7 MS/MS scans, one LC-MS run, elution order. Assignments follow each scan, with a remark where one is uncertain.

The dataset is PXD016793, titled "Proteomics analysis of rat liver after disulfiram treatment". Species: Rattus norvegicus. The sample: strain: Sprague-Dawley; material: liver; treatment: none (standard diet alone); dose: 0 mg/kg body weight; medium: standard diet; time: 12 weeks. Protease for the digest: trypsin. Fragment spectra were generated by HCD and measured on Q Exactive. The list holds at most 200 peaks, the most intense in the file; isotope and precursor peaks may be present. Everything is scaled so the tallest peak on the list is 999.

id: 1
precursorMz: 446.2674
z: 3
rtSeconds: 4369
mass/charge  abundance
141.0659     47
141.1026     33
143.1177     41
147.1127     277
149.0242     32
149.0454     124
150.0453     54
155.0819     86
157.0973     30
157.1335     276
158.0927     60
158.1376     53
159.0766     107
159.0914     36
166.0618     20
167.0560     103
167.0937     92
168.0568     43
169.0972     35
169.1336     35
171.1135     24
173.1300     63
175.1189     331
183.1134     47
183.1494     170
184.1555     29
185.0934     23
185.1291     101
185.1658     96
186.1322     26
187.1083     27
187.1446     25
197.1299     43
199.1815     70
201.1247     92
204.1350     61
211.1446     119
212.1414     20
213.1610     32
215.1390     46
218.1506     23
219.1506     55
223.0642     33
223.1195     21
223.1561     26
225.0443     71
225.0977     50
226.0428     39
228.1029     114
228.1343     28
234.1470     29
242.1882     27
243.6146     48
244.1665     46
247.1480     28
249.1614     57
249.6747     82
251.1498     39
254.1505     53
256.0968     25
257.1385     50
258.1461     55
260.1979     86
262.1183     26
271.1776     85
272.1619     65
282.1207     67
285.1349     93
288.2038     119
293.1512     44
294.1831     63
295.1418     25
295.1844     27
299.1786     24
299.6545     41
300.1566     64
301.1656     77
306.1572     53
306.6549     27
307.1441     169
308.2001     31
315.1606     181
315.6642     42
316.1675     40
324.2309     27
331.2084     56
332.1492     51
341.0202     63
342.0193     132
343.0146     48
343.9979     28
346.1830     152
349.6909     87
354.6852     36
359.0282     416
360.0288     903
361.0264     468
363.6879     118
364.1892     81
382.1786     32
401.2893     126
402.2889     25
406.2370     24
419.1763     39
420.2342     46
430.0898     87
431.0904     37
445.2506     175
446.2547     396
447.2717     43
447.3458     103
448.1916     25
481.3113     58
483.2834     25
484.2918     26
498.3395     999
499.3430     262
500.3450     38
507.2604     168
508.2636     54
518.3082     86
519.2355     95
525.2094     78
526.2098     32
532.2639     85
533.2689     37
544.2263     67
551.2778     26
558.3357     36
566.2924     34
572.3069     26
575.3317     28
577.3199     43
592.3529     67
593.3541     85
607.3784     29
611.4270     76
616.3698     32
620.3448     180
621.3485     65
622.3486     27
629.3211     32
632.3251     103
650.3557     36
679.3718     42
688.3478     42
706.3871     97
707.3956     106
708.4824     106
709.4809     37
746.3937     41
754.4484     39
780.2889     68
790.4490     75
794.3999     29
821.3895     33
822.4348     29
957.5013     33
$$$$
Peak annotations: y_1 = 175.12 | y_2 = 288.20 | y_3 = 401.29 | y_4 = 498.34 | y_4++ = 249.67 | y_5 = 611.43 | y_6 = 708.48 | b_2 = 251.15 | b_3++ = 223.12 | b_4 = 532.26 | b_5 = 629.32 | b_5++ = 315.16 | b_6++ = 363.69 | b_7++ = 420.23 | y_1-NH3 = 158.09 | y_2-NH3 = 271.18 | y_4-NH3 = 481.31 | b_5-H2O++ = 306.16 | b_6-H2O++ = 354.69 | a_2 = 223.16 | PPL internal = 308.20 | LPI internal = 324.23 | HH[Carbamidomethyl]S internal = 419.18 | b_5++ M+1 = 315.66 | b_6++ M+1 = 364.19 | y_3 M+1 = 402.29 | y_4 M+1 = 499.34 | y_4 M+2 = 500.35 | b_4 M+1 = 533.27 | y_6 M+1 = 709.48
ID: IHH[Carbamidomethyl]SPPLPILR
Confidence: 55%
Alternatives: IH[Carbamidomethyl]HSPPLPILR (confidence 15%)
Precursor neutral mass: 1335.780 Da

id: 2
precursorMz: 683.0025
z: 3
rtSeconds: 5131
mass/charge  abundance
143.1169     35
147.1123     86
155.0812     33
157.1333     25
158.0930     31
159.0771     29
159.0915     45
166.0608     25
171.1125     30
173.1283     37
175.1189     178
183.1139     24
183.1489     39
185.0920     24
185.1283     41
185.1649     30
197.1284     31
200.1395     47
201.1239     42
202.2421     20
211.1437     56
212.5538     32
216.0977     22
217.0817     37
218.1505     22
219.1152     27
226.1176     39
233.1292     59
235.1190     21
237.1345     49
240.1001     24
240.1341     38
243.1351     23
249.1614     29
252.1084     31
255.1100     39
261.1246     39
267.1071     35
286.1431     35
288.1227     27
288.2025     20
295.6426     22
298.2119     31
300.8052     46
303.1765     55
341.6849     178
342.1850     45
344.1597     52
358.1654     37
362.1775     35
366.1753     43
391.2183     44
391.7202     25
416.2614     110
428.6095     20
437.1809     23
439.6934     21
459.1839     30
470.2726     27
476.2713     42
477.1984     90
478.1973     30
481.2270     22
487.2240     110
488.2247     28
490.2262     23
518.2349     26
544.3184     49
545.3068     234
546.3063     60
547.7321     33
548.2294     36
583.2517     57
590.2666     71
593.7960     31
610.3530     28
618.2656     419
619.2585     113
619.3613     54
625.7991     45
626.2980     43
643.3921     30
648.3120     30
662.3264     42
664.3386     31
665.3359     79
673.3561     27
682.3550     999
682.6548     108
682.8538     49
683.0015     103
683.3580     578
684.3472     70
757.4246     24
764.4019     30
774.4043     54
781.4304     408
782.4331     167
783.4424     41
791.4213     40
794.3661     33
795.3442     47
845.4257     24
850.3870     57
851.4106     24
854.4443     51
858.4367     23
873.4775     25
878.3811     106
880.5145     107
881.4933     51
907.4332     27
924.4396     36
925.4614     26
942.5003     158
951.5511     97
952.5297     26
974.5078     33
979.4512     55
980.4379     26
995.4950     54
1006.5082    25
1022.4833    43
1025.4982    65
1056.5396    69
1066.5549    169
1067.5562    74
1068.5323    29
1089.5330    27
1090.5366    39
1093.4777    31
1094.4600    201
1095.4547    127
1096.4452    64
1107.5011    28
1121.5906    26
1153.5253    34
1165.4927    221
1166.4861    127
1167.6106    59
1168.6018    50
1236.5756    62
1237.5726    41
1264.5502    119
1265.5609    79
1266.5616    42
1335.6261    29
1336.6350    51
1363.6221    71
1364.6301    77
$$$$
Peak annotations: y_1 = 175.12 | y_2 = 303.18 | y_3 = 416.26 | y_4 = 545.31 | y_5++ = 341.68 | y_6 = 781.43 | y_6++ = 391.22 | y_8++ = 476.27 | y_9 = 1066.55 | y_10 = 1167.61 | b_4 = 487.22 | b_5 = 618.27 | b_6++ = 358.17 | b_7 = 878.38 | b_7++ = 439.69 | b_9 = 1094.46 | b_9++ = 547.73 | b_10 = 1165.49 | b_10++ = 583.25 | b_11 = 1264.55 | b_12 = 1363.62 | y_1-NH3 = 158.09 | y_5-NH3 = 665.34 | y_6-NH3 = 764.40 | b_2-NH3 = 255.11 | a_5 = 590.27 | a_7 = 850.39 | a_12 = 1335.63 | AV-CO internal = 143.12 | AV internal = 171.11 | SQ internal = 216.10 | TD internal = 217.08 | PY-CO internal = 233.13 | VH internal = 237.13 | EI internal = 243.14 | PY internal = 261.12 | HE internal = 267.11 | VHE internal = 366.18 | PYTD internal = 477.20 | y_5++ M+1 = 342.19 | y_6++ M+1 = 391.72 | PYTD internal M+1 = 478.20 | b_4 M+1 = 488.22 | y_4 M+1 = 546.31 | b_9++ M+1 = 548.23 | y_6 M+1 = 782.43 | y_6 M+2 = 783.44 | y_9 M+1 = 1067.56 | b_9 M+1 = 1095.45 | b_10 M+1 = 1166.49 | b_11 M+1 = 1265.56 | b_11 M+2 = 1266.56 | a_12 M+1 = 1336.64 | b_12 M+1 = 1364.63
ID: DRSQMPYTDAVVHEIQR with an M+2 precursor
Confidence: 99%
Mods: none; Chemical formula: C86H137N27O29S; Calculated monoisotopic mass: 2043.9796 Da; Matched intensity: 46%; Taxon: Rattus norvegicus; Precursor neutral mass: 2045.986 Da (M+2 peak)

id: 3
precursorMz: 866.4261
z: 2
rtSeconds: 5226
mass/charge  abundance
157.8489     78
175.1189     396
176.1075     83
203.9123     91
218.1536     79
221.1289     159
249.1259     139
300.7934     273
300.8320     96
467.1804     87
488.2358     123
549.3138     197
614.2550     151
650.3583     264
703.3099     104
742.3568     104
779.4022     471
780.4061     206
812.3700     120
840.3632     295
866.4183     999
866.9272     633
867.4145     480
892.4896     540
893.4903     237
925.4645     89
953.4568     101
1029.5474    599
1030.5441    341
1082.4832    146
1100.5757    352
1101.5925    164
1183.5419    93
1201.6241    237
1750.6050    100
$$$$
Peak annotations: y_1 = 175.12 | y_5 = 549.31 | y_6 = 650.36 | y_7 = 779.40 | y_8 = 892.49 | y_9 = 1029.55 | y_10 = 1100.58 | y_11 = 1201.62 | y_15++ = 742.36 | b_2 = 249.13 | b_8 = 703.31 | b_9 = 840.36 | b_10 = 953.46 | b_11 = 1082.48 | b_12 = 1183.54 | b_7-H2O = 614.26 | a_2 = 221.13 | a_9 = 812.37 | y_7 M+1 = 780.41 | y_8 M+1 = 893.49 | y_9 M+1 = 1030.54
ID: FTGD[Dehydrated]GATAHLETGGFIR
Confidence: 85%
Mods: dehydration on D4; Chemical formula: C77H114N22O24; Calculated monoisotopic mass: 1730.8376 Da; Error: +0.0 ppm; Matched intensity: 61%; Precursor neutral mass: 1730.838 Da

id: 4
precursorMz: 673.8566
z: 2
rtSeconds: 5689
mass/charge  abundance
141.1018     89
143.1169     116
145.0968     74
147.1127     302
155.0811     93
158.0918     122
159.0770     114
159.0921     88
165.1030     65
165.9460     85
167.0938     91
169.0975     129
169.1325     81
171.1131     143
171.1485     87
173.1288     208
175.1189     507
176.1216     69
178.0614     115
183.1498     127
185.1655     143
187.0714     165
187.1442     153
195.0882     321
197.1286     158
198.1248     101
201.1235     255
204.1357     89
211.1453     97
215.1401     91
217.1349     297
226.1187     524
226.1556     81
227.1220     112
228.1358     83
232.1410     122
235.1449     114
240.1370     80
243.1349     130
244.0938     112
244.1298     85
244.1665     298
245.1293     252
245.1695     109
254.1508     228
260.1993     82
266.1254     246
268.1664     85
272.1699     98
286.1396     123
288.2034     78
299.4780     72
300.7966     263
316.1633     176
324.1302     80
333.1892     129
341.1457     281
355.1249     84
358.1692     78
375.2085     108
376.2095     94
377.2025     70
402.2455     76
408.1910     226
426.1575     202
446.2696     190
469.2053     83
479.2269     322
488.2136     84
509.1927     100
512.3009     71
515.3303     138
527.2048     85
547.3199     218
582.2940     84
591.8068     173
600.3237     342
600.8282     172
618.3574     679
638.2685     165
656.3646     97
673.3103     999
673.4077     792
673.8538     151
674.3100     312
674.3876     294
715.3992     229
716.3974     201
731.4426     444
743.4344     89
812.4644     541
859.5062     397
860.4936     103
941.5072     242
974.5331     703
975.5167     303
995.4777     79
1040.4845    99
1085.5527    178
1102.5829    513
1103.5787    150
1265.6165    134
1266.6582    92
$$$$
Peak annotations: y_1 = 175.12 | y_2 = 232.14 | y_3 = 333.19 | y_4 = 446.27 | y_5 = 547.32 | y_6 = 618.36 | y_7 = 731.44 | y_8 = 859.51 | y_9 = 974.53 | y_10 = 1102.58 | y_11++ = 600.32 | b_2 = 245.13 | b_4 = 488.21 | y_1-NH3 = 158.09 | y_3-NH3 = 316.16 | y_10-NH3 = 1085.55 | y_11-NH3++ = 591.81 | a_2 = 217.13 | parent++ = 673.85 | PQD internal = 341.15 | PQDQ internal = 469.21 | y_1 M+1 = 176.12 | y_11++ M+1 = 600.83 | y_10 M+1 = 1103.58
ID: FPQDQLATLTGR
Confidence: 99%
Mods: none; Chemical formula: C59H95N17O19; Calculated monoisotopic mass: 1345.6990 Da; Error: -0.3 ppm; Matched intensity: 33%; Precursor neutral mass: 1345.699 Da

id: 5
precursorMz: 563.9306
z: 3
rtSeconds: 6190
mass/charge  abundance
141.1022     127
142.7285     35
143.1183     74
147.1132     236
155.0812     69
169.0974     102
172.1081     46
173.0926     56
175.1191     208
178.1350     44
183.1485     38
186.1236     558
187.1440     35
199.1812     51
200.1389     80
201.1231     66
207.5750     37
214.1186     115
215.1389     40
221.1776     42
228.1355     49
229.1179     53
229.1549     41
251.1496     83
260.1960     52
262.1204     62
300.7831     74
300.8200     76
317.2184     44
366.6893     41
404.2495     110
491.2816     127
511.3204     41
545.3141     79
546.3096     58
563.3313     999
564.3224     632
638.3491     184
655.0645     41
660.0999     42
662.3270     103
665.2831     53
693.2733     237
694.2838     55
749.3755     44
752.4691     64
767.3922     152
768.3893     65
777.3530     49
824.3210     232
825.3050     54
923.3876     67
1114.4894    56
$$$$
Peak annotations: y_1 = 147.11 | y_2 = 260.20 | y_3 = 317.22 | y_4 = 404.25 | y_5 = 491.28 | y_6 = 638.35 | y_7 = 767.39 | b_2 = 214.12 | b_6 = 693.27 | b_7 = 824.32 | b_8 = 923.39 | y_7-H2O = 749.38 | a_2 = 186.12 | a_6 = 665.28 | VQ-CO internal = 200.14 | VE-CO internal = 201.12 | VQ internal = 228.14 | VE internal = 229.12 | y_7 M+1 = 768.39
ID: NVQAEEMVEFSSGLK + a sodium ion in place of a proton (+21.982 Da) (site open)
Confidence: 90%
Precursor neutral mass: 1688.770 Da

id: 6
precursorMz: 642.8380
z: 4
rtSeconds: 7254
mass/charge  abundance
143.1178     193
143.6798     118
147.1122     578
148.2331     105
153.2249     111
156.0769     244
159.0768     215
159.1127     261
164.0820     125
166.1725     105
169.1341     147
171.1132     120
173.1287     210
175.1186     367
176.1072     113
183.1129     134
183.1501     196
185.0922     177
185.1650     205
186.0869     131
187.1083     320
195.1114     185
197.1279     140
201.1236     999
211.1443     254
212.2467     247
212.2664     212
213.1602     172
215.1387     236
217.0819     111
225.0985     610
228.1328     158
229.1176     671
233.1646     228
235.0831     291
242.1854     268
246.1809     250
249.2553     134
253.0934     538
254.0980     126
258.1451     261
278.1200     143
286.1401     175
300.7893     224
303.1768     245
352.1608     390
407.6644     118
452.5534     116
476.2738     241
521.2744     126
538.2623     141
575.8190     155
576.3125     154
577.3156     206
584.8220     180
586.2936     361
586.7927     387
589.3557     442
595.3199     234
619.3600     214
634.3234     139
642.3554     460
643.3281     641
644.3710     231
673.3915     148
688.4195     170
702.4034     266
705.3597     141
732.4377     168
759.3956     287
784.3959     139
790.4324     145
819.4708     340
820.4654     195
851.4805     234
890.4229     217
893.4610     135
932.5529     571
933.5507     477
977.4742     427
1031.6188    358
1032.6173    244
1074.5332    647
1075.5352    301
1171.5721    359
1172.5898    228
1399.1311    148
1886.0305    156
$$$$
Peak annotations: y_1 = 175.12 | y_2 = 303.18 | y_6 = 759.40 | y_7 = 890.42 | y_8 = 977.47 | y_9 = 1074.53 | y_10 = 1171.57 | y_10++ = 586.29 | b_5 = 595.32 | b_10++ = 584.82 | b_5-H2O = 577.32 | b_10-H2O++ = 575.82 | b_10-NH3++ = 576.31 | y_10++ M+1 = 586.79 | y_9 M+1 = 1075.54
ID: KTDLHPIYISVQPPSMDVLEQR with an M+2 precursor
Confidence: 75%
Alternatives: KTDLHPIYISVQ[Deamidated]PPSMDVLEQR with an M+1 precursor (confidence 10%)
Taxon: Rattus norvegicus; Precursor neutral mass: 2567.323 Da (M+2 peak)

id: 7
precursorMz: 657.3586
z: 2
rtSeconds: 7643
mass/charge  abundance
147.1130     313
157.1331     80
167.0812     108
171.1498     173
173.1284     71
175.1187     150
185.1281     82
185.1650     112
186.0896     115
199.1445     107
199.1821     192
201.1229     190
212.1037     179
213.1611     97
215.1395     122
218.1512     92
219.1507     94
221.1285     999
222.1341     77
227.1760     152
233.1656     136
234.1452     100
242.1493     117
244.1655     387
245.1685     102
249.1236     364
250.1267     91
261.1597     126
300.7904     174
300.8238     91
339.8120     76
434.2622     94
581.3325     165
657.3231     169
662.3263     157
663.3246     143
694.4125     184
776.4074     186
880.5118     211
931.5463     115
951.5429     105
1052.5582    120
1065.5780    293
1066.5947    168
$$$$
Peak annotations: y_1 = 147.11 | y_2 = 234.15 | y_4 = 434.26 | y_5 = 581.33 | y_6 = 694.41 | y_8 = 880.51 | y_9 = 951.54 | b_2 = 249.12 | a_2 = 221.13 | SL-CO internal = 173.13 | VI-CO internal = 185.17 | NA internal = 186.09 | SL internal = 201.12 | VI internal = 213.16 | IF-CO internal = 233.17 | IF internal = 261.16 | a_2 M+1 = 222.13 | b_2 M+1 = 250.13
ID: TFNASVIFSLSK
Confidence: 99%
Mods: none; Chemical formula: C61H96N14O18; Calculated monoisotopic mass: 1312.7027 Da; Error: -0.0 ppm; Matched intensity: 48%; Precursor neutral mass: 1312.703 Da